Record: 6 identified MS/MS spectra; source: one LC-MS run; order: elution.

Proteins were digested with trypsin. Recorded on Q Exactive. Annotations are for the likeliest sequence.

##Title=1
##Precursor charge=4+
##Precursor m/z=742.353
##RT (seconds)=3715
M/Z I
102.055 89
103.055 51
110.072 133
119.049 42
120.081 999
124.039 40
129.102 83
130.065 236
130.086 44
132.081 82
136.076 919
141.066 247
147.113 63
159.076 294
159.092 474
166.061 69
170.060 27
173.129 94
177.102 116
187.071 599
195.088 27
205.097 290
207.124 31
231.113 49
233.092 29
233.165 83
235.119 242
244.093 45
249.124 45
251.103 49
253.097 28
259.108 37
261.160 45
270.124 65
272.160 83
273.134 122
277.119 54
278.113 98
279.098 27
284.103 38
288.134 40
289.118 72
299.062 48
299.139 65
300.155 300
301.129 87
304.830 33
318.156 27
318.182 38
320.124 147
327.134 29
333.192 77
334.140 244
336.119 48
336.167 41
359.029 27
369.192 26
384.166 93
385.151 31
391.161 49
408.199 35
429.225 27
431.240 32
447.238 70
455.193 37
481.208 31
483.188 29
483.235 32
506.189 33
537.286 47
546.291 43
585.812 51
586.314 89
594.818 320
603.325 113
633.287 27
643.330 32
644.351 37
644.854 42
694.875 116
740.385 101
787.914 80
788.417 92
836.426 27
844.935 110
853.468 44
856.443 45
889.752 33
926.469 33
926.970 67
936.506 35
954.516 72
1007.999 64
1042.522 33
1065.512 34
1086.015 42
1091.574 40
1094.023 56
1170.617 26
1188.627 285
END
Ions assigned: 102.055 is Imm-E | 110.072 is Imm-H | 120.081 is Imm-F | 129.102 is y1-H2O | 130.086 is y1-NH3 | 136.076 is Imm-Y | 147.113 is y1 | 159.076 is a2 | 159.092 is Imm-W | 177.102 is internal FG-CO | 187.071 is b2 | 195.088 is internal HG | 205.097 is internal FG | 207.124 is internal PH-CO | 233.165 is internal IF-CO | 235.119 is internal PH | 249.124 is internal EF-CO | 251.103 is internal DY-CO | 259.108 is internal EF-H2O | 261.160 is internal IF | 270.124 is internal WT-H2O | 272.160 is a3 | 273.134 is internal NW-CO | 277.119 is internal EF | 278.113 is internal YN | 279.098 is internal DY | 288.134 is internal WT | 299.139 is internal YY-CO | 300.155 is b3 | 301.129 is internal NW | 318.156 is internal PHT-H2O | 318.182 is internal IFG | 320.124 is internal FGD | 327.134 is internal YY | 333.192 is y2 | 334.140 is internal FGE | 336.119 is internal GDY | 336.167 is internal PHT | 391.161 is internal GEFG | 408.199 is internal HGVN | 429.225 is y3-H2O | 447.238 is y3 | 481.208 is internal FGEF | 483.188 is internal FGDY | 537.286 is y9-H2O 2+ | 546.291 is y9 2+ | 585.812 is y10-H2O 2+ | 586.314 is internal PHTIH | 594.818 is y10 2+ | 603.325 is y5 | 633.287 is b6 | 643.330 is internal PHTIHG | 644.351 is y11 2+ | 644.854 is y11 2+ isotope | 694.875 is y12 2+ | 740.385 is y6 | 787.914 is y13 2+ | 788.417 is y13 2+ isotope | 844.935 is y14 2+ | 853.468 is y7 | 889.752 is y22 3+ | 926.469 is y15 2+ | 926.970 is y15 2+ isotope | 936.506 is y8-H2O | 954.516 is y8 | 1007.999 is y16 2+ | 1065.512 is y17 2+ | 1091.574 is y9 | 1094.023 is y18 2+ | 1170.617 is y10-H2O | 1188.627 is y10
Best hit: GEIFGEFGDYYNWTVPHTIHGVNWK
How sure: 99%
Explained intensity: 84%
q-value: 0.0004

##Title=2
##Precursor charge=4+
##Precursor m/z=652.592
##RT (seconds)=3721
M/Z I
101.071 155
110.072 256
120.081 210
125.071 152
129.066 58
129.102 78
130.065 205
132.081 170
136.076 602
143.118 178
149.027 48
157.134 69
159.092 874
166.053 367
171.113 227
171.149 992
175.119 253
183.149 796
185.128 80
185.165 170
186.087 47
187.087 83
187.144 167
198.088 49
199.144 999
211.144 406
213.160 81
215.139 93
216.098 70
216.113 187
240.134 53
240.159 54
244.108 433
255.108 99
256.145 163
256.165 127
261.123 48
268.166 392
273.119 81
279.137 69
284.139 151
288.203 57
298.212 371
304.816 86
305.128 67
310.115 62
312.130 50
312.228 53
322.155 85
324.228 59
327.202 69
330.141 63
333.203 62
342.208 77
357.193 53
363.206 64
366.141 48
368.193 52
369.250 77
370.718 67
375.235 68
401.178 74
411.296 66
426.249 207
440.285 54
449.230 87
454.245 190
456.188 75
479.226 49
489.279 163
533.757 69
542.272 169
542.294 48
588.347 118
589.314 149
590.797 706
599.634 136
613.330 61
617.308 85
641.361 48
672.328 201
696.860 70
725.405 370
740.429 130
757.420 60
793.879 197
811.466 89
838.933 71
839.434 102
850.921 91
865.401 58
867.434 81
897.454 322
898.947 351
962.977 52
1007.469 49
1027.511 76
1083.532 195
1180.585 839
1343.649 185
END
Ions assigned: 101.071 is Imm-Q | 110.072 is Imm-H | 129.066 is internal GA | 136.076 is Imm-Y | 143.118 is internal LG-CO | 159.092 is Imm-W | 171.113 is internal LG | 171.149 is a2 | 175.119 is y1 | 183.149 is internal PL-CO | 185.165 is internal VL-CO | 186.087 is internal QG | 198.088 is internal SQ-H2O | 199.144 is b2 | 211.144 is internal PL | 213.160 is internal VL | 216.098 is internal SQ | 216.113 is internal GW-CO | 244.108 is internal GW | 255.108 is internal GSQ-H2O | 256.145 is internal PW-CO | 261.123 is internal YP | 268.166 is internal PLG | 273.119 is internal GSQ | 284.139 is internal PW | 288.203 is y2 | 298.212 is b3 | 310.115 is internal GDH | 312.228 is internal VVL | 330.141 is internal GSQG | 357.193 is internal LGW | 363.206 is y6 2+ | 369.250 is internal VVLG | 375.235 is y3 | 411.296 is b4 | 449.230 is y8 2+ | 454.245 is internal PLGW | 456.188 is internal PWGD | 489.279 is y4 | 533.757 is y9-NH3 2+ | 542.272 is y9 2+ | 588.347 is y5 | 590.797 is y10 2+ | 599.634 is y15 3+ | 617.308 is internal PLGWY | 672.328 is y11 2+ | 725.405 is y6 | 740.429 is b8 | 793.879 is y13 2+ | 811.466 is b9 | 897.454 is y8 | 898.947 is y15 2+ | 962.977 is y17 2+ | 1083.532 is y9 | 1180.585 is y10 | 1343.649 is y11
Best hit: VVVLGSQGAPLGWYPWGDHVNSLR
How sure: 99%
Explained intensity: 77%
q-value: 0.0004

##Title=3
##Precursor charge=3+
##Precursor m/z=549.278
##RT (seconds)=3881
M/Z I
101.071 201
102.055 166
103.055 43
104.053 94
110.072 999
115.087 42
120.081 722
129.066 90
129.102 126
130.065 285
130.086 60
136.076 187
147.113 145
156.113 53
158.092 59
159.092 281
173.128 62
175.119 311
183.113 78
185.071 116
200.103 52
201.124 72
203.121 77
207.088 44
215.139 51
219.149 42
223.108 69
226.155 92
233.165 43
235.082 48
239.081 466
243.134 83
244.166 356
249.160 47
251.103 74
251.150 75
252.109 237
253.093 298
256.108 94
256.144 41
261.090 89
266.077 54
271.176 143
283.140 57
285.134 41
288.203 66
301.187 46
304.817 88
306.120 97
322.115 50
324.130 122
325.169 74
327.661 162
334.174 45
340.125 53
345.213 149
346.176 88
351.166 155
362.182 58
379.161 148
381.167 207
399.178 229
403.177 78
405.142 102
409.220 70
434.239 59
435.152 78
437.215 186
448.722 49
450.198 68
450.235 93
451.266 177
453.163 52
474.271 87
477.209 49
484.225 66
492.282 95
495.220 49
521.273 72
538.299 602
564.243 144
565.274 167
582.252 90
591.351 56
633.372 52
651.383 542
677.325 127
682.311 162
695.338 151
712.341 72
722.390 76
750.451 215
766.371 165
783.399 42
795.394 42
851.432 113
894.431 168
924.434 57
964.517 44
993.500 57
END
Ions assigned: 102.055 is Imm-E | 104.053 is Imm-M | 110.072 is Imm-H | 120.081 is Imm-F | 129.102 is y1-H2O | 130.086 is y1-NH3 | 147.113 is y1 | 159.092 is Imm-W | 226.155 is y2-H2O | 235.082 is b2-NH3 | 244.166 is y2 | 252.109 is b2 | 345.213 is y3 | 346.176 is internal FTP | 381.167 is b3-H2O | 399.178 is b3 | 474.271 is y4-H2O | 492.282 is y4 | 591.351 is y5 | 682.311 is b5 | 722.390 is y6 | 795.394 is b6 | 851.432 is y7 | 924.434 is b7 | 964.517 is y8
Best hit: HNFPWLEMVFTPK
How sure: 99%
Explained intensity: 36%
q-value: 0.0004
Another precursor seems to contribute: ELHDSLAQVLSYLR, charge 3, m/z 548.63; its peaks: 175.119 is y1 | 243.134 is b2 | 288.203 is y2 | 451.266 is y3 | 495.220 is b4 | 538.299 is y4 | 582.252 is b5 | 651.383 is y5 | 695.338 is b6 | 750.451 is y6 | 766.371 is b7 | 894.431 is b8 | 993.500 is b9

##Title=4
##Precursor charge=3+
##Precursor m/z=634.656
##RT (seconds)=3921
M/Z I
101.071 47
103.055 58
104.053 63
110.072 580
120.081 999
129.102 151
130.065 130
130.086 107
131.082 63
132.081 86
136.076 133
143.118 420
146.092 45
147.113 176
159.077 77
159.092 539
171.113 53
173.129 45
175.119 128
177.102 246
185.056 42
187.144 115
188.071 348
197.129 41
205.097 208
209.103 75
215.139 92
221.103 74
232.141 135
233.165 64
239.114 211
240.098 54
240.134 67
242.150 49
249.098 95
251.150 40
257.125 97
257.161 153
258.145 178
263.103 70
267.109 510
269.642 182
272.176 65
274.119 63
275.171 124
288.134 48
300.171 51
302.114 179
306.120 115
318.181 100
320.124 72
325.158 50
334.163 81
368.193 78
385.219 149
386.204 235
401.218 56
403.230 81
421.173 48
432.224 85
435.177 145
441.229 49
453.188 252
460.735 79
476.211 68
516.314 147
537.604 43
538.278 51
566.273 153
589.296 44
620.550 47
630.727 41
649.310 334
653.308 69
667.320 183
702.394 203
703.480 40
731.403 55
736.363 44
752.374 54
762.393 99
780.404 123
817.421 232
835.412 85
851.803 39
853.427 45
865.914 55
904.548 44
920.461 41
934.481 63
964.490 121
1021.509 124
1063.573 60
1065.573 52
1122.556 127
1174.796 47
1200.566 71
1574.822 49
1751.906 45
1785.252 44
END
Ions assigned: 101.071 is Imm-Q | 110.072 is Imm-H | 120.081 is Imm-F | 129.102 is y1-H2O | 130.086 is y1-NH3 | 131.082 is internal TG-CO | 147.113 is y1 | 159.077 is internal TG | 159.092 is Imm-W | 177.102 is internal GF-CO | 187.144 is internal IT-CO | 197.129 is internal IT-H2O | 205.097 is internal GF | 215.139 is internal IT | 239.114 is a2 | 242.150 is internal LQ | 249.098 is b2-H2O | 257.125 is internal QQ | 257.161 is y2-H2O | 258.145 is y2-NH3 | 263.103 is internal FD | 267.109 is b2 | 272.176 is internal WI-CO | 274.119 is internal DW-CO | 275.171 is y2 | 300.171 is internal WI | 302.114 is internal DW | 320.124 is internal GFD | 325.158 is b5-H2O 2+ | 334.163 is b5 2+ | 385.219 is y3-H2O | 386.204 is y3-NH3 | 401.218 is internal WIT | 403.230 is y3 | 421.173 is internal TGFD | 432.224 is b7-H2O 2+ | 435.177 is b3-H2O | 441.229 is b7 2+ | 453.188 is b3 | 460.735 is b8-H2O 2+ | 516.314 is y4 | 538.278 is a4 | 566.273 is b4 | 649.310 is b5-H2O | 667.320 is b5 | 702.394 is y5 | 762.393 is b6-H2O | 780.404 is b6 | 817.421 is y6 | 920.461 is b8-H2O | 964.490 is y7 | 1021.509 is y8 | 1122.556 is y9 | 1200.566 is b10
Best hit: HEWITITGFDWLQQK
How sure: 99%
Explained intensity: 70%
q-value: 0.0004

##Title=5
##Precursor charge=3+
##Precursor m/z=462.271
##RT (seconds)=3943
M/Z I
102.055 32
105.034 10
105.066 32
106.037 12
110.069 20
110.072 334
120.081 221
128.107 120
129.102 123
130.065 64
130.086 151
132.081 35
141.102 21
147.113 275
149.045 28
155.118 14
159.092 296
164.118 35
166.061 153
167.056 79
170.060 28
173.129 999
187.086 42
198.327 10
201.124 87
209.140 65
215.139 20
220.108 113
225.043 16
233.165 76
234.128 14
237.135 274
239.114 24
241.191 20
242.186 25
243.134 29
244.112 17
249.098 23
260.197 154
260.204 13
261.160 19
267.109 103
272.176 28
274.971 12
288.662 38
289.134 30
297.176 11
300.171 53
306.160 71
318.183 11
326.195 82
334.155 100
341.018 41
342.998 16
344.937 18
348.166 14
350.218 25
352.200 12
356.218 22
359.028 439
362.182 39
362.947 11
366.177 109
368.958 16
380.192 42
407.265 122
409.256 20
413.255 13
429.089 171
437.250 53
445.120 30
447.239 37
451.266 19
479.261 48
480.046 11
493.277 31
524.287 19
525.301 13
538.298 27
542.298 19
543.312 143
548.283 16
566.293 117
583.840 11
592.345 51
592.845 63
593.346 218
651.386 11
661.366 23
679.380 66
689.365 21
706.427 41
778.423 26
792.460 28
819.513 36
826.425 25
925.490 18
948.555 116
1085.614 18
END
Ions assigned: 102.055 is Imm-E | 110.072 is Imm-H | 120.081 is Imm-F | 129.102 is y1-H2O | 130.086 is y1-NH3 | 147.113 is y1 | 159.092 is Imm-W | 173.129 is a2 | 201.124 is b2 | 209.140 is internal VH-CO | 215.139 is internal EL-CO | 233.165 is internal FI-CO | 237.135 is internal VH | 239.114 is internal HE-CO | 242.186 is y2-H2O | 243.134 is internal EL | 249.098 is internal HE-H2O | 260.197 is y2 | 261.160 is internal FI | 267.109 is internal HE | 272.176 is internal LW-CO | 288.662 is y4-NH3 2+ | 297.176 is y4 2+ | 300.171 is internal LW | 306.160 is internal WF-CO | 334.155 is internal WF | 348.166 is internal VHE-H2O | 350.218 is internal IVH | 356.218 is internal ELL | 362.182 is internal HEL-H2O | 366.177 is internal VHE | 380.192 is internal HEL | 407.265 is y3 | 409.256 is a4 | 413.255 is internal LLW | 437.250 is b4 | 447.239 is internal LWF | 479.261 is internal IVHE | 493.277 is internal HELL | 538.298 is a5 | 542.298 is internal ELLW | 543.312 is y8 2+ | 548.283 is b5-H2O | 566.293 is b5 | 583.840 is y9-H2O 2+ | 592.845 is y9 2+ | 593.346 is y4 | 651.386 is a6 | 661.366 is b6-H2O | 679.380 is b6 | 706.427 is y5 | 792.460 is b7 | 819.513 is y6 | 948.555 is y7 | 1085.614 is y8
Best hit: SIVHELLWFIK
How sure: 99%
Explained intensity: 72%
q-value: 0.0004

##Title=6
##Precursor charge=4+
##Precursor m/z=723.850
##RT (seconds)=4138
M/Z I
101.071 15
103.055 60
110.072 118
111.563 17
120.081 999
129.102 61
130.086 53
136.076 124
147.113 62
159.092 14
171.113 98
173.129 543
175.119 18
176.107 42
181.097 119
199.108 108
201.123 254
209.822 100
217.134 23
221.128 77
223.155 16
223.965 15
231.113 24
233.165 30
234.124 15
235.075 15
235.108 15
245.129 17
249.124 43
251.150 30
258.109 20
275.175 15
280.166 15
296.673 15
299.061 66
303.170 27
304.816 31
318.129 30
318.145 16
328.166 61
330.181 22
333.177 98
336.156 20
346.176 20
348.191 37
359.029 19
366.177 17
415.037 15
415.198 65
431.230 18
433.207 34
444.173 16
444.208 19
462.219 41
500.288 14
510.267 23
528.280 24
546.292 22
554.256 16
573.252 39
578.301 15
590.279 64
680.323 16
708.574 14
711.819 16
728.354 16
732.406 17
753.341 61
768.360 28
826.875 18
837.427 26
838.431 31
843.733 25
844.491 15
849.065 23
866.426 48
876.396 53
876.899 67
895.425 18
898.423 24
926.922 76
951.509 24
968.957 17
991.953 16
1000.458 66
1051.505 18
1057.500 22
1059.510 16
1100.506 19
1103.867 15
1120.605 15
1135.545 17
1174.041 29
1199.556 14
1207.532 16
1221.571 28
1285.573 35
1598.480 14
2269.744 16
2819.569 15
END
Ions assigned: 101.071 is Imm-Q | 110.072 is Imm-H | 120.081 is Imm-F | 129.102 is y1-H2O | 130.086 is y1-NH3 | 136.076 is Imm-Y | 147.113 is y1 | 171.113 is internal PT-CO | 173.129 is a2 | 181.097 is internal PT-H2O | 199.108 is internal PT | 201.123 is b2 | 217.134 is internal FP-CO | 221.128 is internal TF-CO | 223.155 is internal LH-CO | 231.113 is internal TF-H2O | 235.075 is internal SM[Oxidation] | 235.108 is internal FS | 245.129 is internal FP | 249.124 is internal TF | 251.150 is internal LH | 258.109 is internal QE | 318.129 is internal TTD | 318.145 is internal TFS-H2O | 328.166 is internal FPT-H2O | 330.181 is b3-H2O | 333.177 is y3 | 336.156 is internal TFS | 346.176 is internal FPT | 348.191 is b3 | 366.177 is internal DLH | 433.207 is internal PTFS | 444.173 is internal QEGE | 444.208 is y4-H2O | 462.219 is y4 | 528.280 is b5-H2O | 546.292 is b5 | 573.252 is y5-NH3 | 590.279 is y5 | 711.819 is y12 2+ | 753.341 is y6 | 768.360 is y13 2+ | 849.065 is y22 3+ | 866.426 is y7 | 876.396 is y15 2+ | 876.899 is y15 2+ isotope | 926.922 is y16 2+ | 1000.458 is y17 2+ | 1051.505 is y9 | 1100.506 is y19 2+ | 1174.041 is y20 2+ | 1221.571 is y11-CH4SO | 1285.573 is y11
Best hit: SLFPTFSLFTTDLHSM[Oxidation]GQLYQEGEK
How sure: 99%
Explained intensity: 78%
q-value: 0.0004